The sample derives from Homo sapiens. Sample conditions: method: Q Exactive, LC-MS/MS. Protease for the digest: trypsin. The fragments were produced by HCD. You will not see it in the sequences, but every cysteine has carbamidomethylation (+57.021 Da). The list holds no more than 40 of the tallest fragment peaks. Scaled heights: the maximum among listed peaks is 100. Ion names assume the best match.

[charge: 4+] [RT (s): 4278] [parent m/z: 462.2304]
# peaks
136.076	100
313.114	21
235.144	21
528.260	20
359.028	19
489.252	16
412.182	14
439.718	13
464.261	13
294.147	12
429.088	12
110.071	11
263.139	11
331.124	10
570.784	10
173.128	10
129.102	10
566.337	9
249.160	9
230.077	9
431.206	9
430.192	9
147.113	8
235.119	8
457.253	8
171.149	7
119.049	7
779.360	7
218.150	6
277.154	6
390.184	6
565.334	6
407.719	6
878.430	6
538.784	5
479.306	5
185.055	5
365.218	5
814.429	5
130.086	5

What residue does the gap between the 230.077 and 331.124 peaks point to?
Taking the difference yields 101.047, in agreement with threonine (T), residue mass 101.048.

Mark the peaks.
* 147.11 = y1
* 294.15 = y2
* 431.21 = y3
* 528.26 = y4
* 779.36 = y6
* 390.18 = y6^2+
* 878.43 = y7
* 439.72 = y7^2+
* 489.25 = y8^2+
* 570.78 = y9^2+
* 230.08 = b2
* 331.12 = b3
* 430.19 = b4
* 129.10 = y1-H2O
* 130.09 = y1-NH3
* 464.26 = y4-CH4SO
* 814.43 = y7-CH4SO
* 407.72 = y7-CH4SO^2+
* 457.25 = y8-CH4SO^2+
* 538.78 = y9-CH4SO^2+
* 313.11 = b3-H2O
* 412.18 = b4-H2O
* 235.12 = int. HP
* 235.14 = int. VY-CO
* 249.16 = int. YL-CO
* 263.14 = int. VY
* 277.15 = int. YL
* 110.07 = Imm-H
* 136.08 = Imm-Y

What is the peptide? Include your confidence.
{"DNTVYLYVVNHPHM(ox)K": "99%"}